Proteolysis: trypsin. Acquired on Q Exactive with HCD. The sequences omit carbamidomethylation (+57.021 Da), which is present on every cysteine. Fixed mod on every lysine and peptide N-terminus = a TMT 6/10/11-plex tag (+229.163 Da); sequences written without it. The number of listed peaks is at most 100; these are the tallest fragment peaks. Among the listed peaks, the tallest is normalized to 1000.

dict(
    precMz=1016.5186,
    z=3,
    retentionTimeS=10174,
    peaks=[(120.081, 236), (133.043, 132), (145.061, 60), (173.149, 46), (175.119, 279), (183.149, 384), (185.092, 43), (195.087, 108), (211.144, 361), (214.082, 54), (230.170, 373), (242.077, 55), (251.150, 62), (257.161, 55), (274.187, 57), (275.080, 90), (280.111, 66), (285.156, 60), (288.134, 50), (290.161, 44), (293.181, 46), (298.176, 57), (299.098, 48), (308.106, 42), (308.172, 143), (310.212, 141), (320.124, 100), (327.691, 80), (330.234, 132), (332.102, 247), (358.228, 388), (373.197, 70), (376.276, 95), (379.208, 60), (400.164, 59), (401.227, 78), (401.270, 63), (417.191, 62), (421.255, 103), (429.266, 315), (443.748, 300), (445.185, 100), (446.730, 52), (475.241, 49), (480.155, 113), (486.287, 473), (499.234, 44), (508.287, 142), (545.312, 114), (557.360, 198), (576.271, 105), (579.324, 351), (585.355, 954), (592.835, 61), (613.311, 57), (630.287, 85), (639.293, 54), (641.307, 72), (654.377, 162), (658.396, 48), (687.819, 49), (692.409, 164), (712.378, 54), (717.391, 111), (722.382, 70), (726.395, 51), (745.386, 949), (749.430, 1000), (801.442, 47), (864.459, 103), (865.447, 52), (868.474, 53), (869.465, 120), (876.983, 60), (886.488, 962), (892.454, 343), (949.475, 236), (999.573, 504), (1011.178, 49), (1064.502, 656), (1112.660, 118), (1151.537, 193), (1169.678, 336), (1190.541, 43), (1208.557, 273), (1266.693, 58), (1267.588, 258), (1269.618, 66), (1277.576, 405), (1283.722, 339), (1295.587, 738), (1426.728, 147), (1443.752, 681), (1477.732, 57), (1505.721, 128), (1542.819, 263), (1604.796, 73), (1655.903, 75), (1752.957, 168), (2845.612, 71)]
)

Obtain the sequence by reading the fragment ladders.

Given a precursor m/z of 1016.5186 and a charge of 3+, the neutral mass equals 3046.534 Da.

y ions: C-terminus first, starting mass water plus a proton (19.018):
y1 175.119: +156.101 = R
y2 274.187: +99.068 = V
y3 421.255: +147.068 = F
y4 508.287: +87.032 = S
y5 579.324: +71.037 = A
y6 692.409: +113.085 = L/I
y7 749.430: +57.021 = G
y8 886.488: +137.058 = H
y9 999.573: +113.085 = L/I
y10 1112.660: +113.087 = L/I
y11 1169.678: +57.018 = G
y12 1283.722: +114.044 = N
y13 1443.752: +160.030 = C(+57.02)
y14 1542.819: +99.067 = V
y15 1655.903: +113.084 = L/I
y16 1752.957: +97.054 = P
Mass difference, last y ion to MH+: 1294.58 = an unassigned stretch

The b series is read from the N-terminus and starts from a proton (1.007):
b1 358.228: +357.221 = Q with the terminal +229.16
b2 429.266: +71.038 = A
b3 486.287: +57.021 = G
b4 585.355: +99.068 = V
b5 745.386: +160.031 = C(+57.02)
b6 892.454: +147.068 = F
b7 949.475: +57.021 = G
b8 1064.502: +115.027 = D
b9 1151.537: +87.035 = S
b10 1208.557: +57.020 = G
b11 1295.587: +87.030 = S
b13 1505.721: +210.134 = a gap (could be L/I + P, in either order)
b14 1604.796: +99.075 = V

QAGVCFGDSGSPLVCNGLIHGIASFVR is the matched peptide, and its calculated mass is 3046.532 Da. Caveat: nothing in these steps tells L from I.

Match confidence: 99%
Ions assigned:
120.081	imm(F)
133.043	imm(C(cam))
145.061	internal-SG
175.119	y1
183.149	internal-PL-CO
185.092	internal-SP
195.087	internal-HG
211.144	internal-PL
230.170	whole tag
251.150	internal-IH
257.161	y2-NH3
274.187	y2
275.080	internal-CN
280.111	internal-CF-CO
285.156	internal-NGL
298.176	internal-SPL
308.106	internal-CF
308.172	internal-IHG
310.212	internal-PLV
320.124	internal-FGD
330.234	a1
332.102	internal-CNG
358.228	b1
379.208	internal-HGIA
401.270	a2
421.255	y3
429.266	b2
443.748	y8^2
445.185	internal-CNGL
480.155	internal-CFGD
486.287	b3
508.287	y4
557.360	a4
579.324	y5
585.355	b4
641.307	internal-PLVCNG
692.409	y6
717.391	a5
722.382	y13^2
745.386	b5
749.430	y7
864.459	a6
868.474	y8-H2O
869.465	y8-NH3
876.983	y16^2
886.488	y8
892.454	b6
949.475	b7
999.573	y9
1064.502	b8
1112.660	y10
1151.537	b9
1169.678	y11
1190.541	b10-H2O
1208.557	b10
1266.693	y12-NH3
1267.588	a11
1277.576	b11-H2O
1283.722	y12
1295.587	b11
1426.728	y13-NH3
1443.752	y13
1477.732	a13
1505.721	b13
1542.819	y14
1604.796	b14
1655.903	y15
1752.957	y16